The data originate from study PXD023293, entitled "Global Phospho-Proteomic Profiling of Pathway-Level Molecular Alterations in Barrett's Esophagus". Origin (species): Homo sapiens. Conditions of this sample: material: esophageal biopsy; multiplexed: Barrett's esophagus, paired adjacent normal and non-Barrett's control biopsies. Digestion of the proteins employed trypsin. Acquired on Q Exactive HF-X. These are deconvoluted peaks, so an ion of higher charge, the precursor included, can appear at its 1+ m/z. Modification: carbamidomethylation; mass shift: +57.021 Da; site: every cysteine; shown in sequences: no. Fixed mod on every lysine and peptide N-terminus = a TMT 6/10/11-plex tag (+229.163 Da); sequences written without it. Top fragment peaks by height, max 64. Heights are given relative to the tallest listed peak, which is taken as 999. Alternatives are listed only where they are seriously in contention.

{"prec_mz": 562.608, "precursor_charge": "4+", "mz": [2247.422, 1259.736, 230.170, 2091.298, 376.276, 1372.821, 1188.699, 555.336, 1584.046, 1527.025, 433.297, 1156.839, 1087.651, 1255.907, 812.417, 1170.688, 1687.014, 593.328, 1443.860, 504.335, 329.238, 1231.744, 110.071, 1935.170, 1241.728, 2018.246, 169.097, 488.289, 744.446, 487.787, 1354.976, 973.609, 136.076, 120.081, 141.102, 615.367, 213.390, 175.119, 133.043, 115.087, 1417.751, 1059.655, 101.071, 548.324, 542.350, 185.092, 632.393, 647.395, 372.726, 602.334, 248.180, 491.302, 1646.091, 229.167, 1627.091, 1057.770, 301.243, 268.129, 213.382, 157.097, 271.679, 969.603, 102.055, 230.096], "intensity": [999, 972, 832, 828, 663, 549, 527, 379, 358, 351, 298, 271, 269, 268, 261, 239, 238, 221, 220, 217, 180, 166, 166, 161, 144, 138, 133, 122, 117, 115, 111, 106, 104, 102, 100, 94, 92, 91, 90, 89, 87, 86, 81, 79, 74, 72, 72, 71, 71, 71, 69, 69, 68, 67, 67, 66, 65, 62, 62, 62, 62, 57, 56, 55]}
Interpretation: KKLVVVGDGACGK
Confidence in the match: 99%
Modified residues: only the fixed ones; Explained intensity: 27%; Bonds covered: 9 of 12; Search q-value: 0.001; From protein: Rho-related GTP-binding protein RhoB (RHOB, P62745); Residues the ladder does not order: K1-L3, G7-D8
Peak annotations: 230.170 -> whole tag, 376.276 -> y1, 1584.046 -> b9, 1527.025 -> b8, 433.297 -> y2, 1156.839 -> b4, 1255.907 -> b5, 593.328 -> y3, 1354.976 -> b6, 133.043 -> imm. C(cam), 1057.770 -> b3